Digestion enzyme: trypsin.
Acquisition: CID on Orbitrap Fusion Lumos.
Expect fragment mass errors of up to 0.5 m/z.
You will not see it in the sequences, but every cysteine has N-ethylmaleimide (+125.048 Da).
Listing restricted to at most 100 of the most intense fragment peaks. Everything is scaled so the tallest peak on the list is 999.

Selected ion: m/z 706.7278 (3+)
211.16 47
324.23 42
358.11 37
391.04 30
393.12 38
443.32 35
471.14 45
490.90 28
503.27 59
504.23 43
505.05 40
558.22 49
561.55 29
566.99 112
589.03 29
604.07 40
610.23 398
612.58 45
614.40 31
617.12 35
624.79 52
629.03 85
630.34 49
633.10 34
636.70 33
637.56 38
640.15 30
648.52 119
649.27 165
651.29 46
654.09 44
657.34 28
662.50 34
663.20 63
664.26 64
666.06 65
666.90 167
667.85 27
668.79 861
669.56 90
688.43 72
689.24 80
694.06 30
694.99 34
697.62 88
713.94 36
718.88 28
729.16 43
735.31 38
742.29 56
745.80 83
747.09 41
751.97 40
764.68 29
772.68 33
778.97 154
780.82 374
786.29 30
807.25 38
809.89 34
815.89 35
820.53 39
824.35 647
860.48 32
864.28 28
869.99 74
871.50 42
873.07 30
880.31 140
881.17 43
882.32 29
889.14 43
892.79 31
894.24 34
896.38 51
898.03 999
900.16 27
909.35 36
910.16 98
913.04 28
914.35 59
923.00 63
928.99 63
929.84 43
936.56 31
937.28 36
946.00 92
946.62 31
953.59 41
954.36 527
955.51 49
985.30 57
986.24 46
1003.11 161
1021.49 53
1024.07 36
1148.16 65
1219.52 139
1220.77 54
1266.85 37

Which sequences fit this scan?
LPIFSGNGLPHDQLAAQIVK (prob. 0.99)

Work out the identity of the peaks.
211.16: b2
324.23: b3
610.23: y11^2
666.90: y12^2
745.80: b14^2
780.82: b15^2 or y15^2
786.29: b8
824.35: y16^2
880.31: b17^2
898.03: y17^2
946.00: y18-NH3^2 or y18-H2O^2
954.36: y18^2
1003.11: y19^2
1219.52: y11

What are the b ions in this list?
b2, b3, b8, b14 and b17.

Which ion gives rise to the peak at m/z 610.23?
m/z 610.23 is labelled y11^2, which refers to the last 11 residues (PHDQLAAQIVK), charge 2+.

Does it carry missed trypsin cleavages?
No missed cleavages.

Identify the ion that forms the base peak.
Peak m/z 898.03 -> y17^2: the last 17 residues (FSGNGLPHDQLAAQIVK), charge 2+.